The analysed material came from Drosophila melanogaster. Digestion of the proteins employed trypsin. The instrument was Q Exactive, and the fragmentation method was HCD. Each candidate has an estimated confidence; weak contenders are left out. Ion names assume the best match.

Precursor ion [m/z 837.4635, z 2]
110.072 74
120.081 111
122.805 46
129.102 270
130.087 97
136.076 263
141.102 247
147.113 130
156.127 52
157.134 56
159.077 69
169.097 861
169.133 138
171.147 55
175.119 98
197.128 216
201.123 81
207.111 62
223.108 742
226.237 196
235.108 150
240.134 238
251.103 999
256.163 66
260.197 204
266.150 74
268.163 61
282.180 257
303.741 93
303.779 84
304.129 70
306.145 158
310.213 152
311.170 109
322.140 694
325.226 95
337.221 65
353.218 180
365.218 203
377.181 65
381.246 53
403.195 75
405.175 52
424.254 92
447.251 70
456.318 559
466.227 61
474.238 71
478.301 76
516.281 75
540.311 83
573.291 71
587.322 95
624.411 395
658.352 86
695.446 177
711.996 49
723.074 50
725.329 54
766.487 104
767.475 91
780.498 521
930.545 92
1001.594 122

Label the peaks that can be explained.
{"y1": 147.113, "y2": 260.197, "y4": 456.318, "y6": 624.411, "y7": 695.446, "y8": 766.487, "b2": 251.103, "b3": 322.140, "y1-H2O": 129.102, "y1-NH3": 130.087, "b3-H2O": 304.129, "a2": 223.108, "int(AP-CO)": 141.102, "int(AP)": 169.097, "int(PV-CO)": 169.133, "int(PV)": 197.128, "int(YA-CO)": 207.111, "int(YA)": 235.108, "int(AAP)": 240.134, "int(AIA)": 256.163, "int(PAP)": 266.150, "int(PAI)": 282.180, "int(YAA)": 306.145, "int(PVI)": 310.213, "int(AAPA)": 311.170, "int(APAI)": 353.218, "int(PAPV)": 365.218, "int(AYAA)": 377.181, "int(APVI)": 381.246, "int(YAAP)": 403.195, "int(PAPVI)": 478.301, "int(PAIAY)": 516.281, "int(PAIAYA)": 587.322, "immonium Y": 136.076}

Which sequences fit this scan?
SYAAPAIAYAAPAPVIK, firm, 99%